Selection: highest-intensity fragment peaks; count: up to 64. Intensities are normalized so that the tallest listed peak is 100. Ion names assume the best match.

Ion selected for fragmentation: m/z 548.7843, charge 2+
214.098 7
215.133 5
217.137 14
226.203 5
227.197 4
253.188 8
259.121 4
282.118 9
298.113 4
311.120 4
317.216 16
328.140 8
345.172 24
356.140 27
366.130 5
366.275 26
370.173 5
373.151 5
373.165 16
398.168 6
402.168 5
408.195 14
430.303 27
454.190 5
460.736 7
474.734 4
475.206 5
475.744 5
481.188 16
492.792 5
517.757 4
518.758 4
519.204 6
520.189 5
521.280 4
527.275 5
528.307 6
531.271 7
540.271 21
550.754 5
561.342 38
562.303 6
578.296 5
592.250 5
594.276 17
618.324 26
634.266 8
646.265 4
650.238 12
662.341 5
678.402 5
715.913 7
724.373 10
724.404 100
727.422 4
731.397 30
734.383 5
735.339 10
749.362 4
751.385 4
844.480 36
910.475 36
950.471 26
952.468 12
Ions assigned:
317.216: y3
430.303: y4
561.342: y5
724.404: y6
910.475: y7
373.165: b2
950.471: b7
345.172: a2
540.271: precursor-NH3(2+)
408.195: int YML
481.188: int WYM
521.280: int YMLL
594.276: int WYML
Best hit: WWYMLLGK, probability 0.99
Modified residues: none | Calculated mass: 1095.5576 Da | Explained intensity: 46% | Bond coverage: 6 of 7 | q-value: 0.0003 | Source protein: Cell wall integrity sensor MID2 (MID2, P36027) | Organism: Saccharomyces cerevisiae | Measured neutral mass: 1095.554 Da | Residues the ladder does not order: L6-G7

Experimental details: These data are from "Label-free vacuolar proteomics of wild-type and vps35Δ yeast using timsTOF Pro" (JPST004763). The specimen is from Saccharomyces cerevisiae. The sample: strain: BY4741; material: isolated vacuoles; genotype: vps35 deletion; time: stationary phase. Peptides were generated by digestion with trypsin. Instrument = timsTOF Pro.